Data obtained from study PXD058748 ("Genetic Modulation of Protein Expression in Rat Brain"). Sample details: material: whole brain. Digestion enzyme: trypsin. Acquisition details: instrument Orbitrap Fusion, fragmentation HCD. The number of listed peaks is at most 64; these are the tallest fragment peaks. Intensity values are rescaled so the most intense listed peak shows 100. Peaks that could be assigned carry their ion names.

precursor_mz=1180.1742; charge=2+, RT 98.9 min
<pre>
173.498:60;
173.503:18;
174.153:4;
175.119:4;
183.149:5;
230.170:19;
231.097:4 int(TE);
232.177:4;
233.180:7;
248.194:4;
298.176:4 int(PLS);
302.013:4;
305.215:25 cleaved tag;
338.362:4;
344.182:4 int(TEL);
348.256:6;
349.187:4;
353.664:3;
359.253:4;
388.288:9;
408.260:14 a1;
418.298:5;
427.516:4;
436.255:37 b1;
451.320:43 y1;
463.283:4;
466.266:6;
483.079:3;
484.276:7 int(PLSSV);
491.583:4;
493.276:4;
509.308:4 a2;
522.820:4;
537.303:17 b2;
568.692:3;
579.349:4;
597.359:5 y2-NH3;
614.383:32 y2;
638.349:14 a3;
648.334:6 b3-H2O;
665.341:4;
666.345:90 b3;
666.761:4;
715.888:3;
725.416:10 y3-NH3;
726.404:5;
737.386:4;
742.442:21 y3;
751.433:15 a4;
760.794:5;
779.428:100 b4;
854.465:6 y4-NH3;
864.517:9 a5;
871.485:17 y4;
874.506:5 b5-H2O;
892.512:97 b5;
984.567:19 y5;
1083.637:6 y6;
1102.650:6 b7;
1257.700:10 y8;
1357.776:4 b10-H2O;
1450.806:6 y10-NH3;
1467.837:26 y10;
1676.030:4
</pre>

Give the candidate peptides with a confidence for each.
#1 [TMTpro]-MTELLPLSSVLEQYK[TMTpro] - 99%

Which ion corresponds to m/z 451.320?
m/z: 451.320 | Ion: y1 | Description: the last residue (K), charge 1+